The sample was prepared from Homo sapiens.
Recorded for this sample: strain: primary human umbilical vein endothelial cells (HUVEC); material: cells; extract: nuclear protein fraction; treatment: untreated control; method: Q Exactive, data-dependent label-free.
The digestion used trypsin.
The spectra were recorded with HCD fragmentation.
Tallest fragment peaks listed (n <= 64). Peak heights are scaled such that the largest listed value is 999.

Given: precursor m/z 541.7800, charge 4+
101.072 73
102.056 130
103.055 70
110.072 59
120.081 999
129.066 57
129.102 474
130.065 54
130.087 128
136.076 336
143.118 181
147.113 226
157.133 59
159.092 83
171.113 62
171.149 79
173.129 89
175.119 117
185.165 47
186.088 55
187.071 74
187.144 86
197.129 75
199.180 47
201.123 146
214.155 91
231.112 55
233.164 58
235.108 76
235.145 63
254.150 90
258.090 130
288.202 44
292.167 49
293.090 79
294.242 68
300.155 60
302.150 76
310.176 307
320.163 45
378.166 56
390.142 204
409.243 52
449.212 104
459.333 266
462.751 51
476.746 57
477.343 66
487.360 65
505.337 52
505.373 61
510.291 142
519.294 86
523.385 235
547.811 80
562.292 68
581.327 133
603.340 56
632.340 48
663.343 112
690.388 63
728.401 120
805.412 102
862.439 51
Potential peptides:
* RYEKLDFLGEGQFATVYK: almost certain, 99%
Mods: none; Matched intensity: 48%; Backbone bonds with an ion: 10 of 17; From protein: Cyclin-dependent kinase 7 (CDK7, P50613); Species: Homo sapiens; Precursor neutral mass: 2163.091 Da; Residues whose order the peaks leave open: R1-E3, K4-L5, L8-Q12
Peak labels:
  101.072 Q immonium
  102.056 E immonium
  120.081 F immonium
  129.102 y1-H2O
  130.087 y1-NH3
  136.076 Y immonium
  147.113 y1
  292.167 y2-H2O
  300.155 internal-LGE
  310.176 y2
  409.243 y3
  449.212 b3
  476.746 b7^2
  510.291 y4
  581.327 y5
  690.388 b5
  728.401 y6
  805.412 b6